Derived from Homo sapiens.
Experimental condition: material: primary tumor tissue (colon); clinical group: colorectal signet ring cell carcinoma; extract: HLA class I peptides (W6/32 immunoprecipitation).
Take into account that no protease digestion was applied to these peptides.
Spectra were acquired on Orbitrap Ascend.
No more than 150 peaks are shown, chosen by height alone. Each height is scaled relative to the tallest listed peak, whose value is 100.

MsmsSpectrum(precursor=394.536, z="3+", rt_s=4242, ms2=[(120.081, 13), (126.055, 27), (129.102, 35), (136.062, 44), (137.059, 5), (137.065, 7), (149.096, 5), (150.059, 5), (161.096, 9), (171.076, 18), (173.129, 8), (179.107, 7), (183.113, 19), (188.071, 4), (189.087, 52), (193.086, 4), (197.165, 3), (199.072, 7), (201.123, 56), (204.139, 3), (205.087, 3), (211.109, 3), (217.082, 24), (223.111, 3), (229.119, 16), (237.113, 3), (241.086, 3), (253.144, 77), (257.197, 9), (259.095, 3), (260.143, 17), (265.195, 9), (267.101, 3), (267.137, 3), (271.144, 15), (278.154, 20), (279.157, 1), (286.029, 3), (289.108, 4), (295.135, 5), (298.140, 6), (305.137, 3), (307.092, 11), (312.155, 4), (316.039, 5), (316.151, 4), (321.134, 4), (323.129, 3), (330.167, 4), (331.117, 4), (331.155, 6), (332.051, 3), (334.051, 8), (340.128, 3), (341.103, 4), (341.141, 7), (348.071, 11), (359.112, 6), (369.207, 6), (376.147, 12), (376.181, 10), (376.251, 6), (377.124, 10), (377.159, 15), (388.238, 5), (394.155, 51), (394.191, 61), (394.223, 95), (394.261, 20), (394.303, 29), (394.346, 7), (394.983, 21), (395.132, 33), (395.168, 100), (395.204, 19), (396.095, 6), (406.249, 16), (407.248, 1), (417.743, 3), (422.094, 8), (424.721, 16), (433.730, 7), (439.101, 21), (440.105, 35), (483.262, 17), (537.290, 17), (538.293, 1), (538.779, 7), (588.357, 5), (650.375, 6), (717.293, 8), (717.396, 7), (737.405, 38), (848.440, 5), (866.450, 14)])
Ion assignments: y1 at 150.059 | a2 at 189.087 | b2-18 at 199.072 | b2 at 217.082 | y2-18 at 260.143 | y2 at 278.154 | y2 iso1 at 279.157 | b3-18 at 298.140 | internal-ESL-18 at 312.155 | b3 at 316.151 | internal-ESL at 330.167 | y6^2 at 369.207 | y3-18 at 388.238 | y3 at 406.249 | y7-18^2 at 424.721 | y7^2 at 433.730 | y8^2 at 483.262 | y4 at 537.290 | y4 iso1 at 538.293 | y9-18^2 at 538.779 | y5 at 650.375 | y6 at 737.405 | y7-18 at 848.440 | y7 at 866.450
Possible peptides:
1. SEVESLMKKM 0.99
Elemental formula: C49H88N12O17S2; Matched intensity: 21%; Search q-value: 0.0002; Protein: Rho GTPase-activating protein 26 (ARHGAP26, Q9UNA1); Location: 244-253